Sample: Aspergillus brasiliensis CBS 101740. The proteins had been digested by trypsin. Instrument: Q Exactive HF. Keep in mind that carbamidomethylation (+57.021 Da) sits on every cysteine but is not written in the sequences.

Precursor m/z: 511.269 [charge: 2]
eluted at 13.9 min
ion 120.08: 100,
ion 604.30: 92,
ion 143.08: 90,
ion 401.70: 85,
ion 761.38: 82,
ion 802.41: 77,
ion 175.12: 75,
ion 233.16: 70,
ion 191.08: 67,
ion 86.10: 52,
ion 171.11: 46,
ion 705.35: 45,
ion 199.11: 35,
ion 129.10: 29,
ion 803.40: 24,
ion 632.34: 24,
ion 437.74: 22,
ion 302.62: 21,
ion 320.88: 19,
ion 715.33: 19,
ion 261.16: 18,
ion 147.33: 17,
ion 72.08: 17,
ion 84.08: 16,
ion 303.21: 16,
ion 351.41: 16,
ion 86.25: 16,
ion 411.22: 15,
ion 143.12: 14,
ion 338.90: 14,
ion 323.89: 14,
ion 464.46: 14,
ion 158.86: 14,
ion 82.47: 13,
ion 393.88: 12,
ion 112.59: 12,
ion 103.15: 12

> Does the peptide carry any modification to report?
No, none.

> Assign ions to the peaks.
175.12 -> y1; 303.21 -> y2; 632.34 -> y5; 761.38 -> y6; 437.74 -> y7++; 261.16 -> b2; 233.16 -> a2; 84.08 -> immonium K-NH3; 86.10 -> immonium L/I; 120.08 -> immonium F

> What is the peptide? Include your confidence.
FLEEAEKR (high)

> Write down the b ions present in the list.
b2.